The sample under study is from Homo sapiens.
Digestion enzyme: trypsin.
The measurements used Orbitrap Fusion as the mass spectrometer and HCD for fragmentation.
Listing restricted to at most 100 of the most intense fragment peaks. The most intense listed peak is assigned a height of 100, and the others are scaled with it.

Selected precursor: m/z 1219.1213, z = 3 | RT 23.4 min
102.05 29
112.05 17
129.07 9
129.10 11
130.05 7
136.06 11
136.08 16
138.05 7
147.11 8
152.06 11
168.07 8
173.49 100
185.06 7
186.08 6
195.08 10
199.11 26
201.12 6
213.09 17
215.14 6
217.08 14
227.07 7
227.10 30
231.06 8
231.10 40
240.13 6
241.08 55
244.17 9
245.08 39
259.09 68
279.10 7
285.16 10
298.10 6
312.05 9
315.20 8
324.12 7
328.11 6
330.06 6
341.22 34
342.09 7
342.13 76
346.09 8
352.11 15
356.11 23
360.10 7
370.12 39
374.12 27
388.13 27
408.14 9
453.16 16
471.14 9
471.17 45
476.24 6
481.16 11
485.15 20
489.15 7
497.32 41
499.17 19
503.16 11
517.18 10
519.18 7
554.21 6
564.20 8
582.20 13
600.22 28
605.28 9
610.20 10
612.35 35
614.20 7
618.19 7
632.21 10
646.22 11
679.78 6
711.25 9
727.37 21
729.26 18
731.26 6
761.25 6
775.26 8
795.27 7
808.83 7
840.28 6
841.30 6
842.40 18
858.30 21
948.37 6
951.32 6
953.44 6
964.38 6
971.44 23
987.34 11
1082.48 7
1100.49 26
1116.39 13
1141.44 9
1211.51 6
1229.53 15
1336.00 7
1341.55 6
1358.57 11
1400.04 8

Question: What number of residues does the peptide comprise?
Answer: 29 residues long.

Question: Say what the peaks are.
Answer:
102.05: a1+
129.10: y1-H2O+
136.08: Y immonium
147.11: y1+
231.10: a2+
241.08: b2-H2O+
244.17: y2+
259.09: b2+
324.12: PED-H2O internal
341.22: y3+
342.09: EDD-H2O internal
342.13: PED internal
346.09: DDD internal
356.11: EDE-H2O internal
360.10: EDD internal
370.12: EEE-H2O internal
374.12: EDE internal
388.13: EEE internal
408.14: EYD internal
471.17: EPED internal
489.15: EEDD internal
497.32: y4+
503.16: EDEE internal
517.18: EEEE internal
582.20: b5-H2O+
600.22: b5+
612.35: y5+
679.78: y11++
711.25: b6-H2O+
727.37: y6+
729.26: b6+
808.83: y13++
840.28: b7-H2O+
842.40: y7+
858.30: b7+
953.44: y8-H2O+
971.44: y8+
987.34: b8+
1082.48: y9-H2O+
1100.49: y9+
1116.39: b9+
1141.44: y18++
1211.51: y10-H2O+
1229.53: y10+
1341.55: y11-NH3+
1358.57: y11+

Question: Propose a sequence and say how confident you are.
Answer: EEPEDEEEEEEEEEYDEEEEEEDDDRPPK (90%); EEEPDEEEEEEEEEYDEEEEEEDDDRPPK (5%)
These differ by one swap of neighbours.

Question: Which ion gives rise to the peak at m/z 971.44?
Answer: The signal at m/z 971.44 is annotated y8+: the last 8 residues (EDDDRPPK), charge 1+.

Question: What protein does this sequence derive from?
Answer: Transcription elongation factor SPT5 (SUPT5H, O00267), residues 40 to 68.

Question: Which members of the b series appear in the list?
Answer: b2, b5, b6, b7, b8 and b9.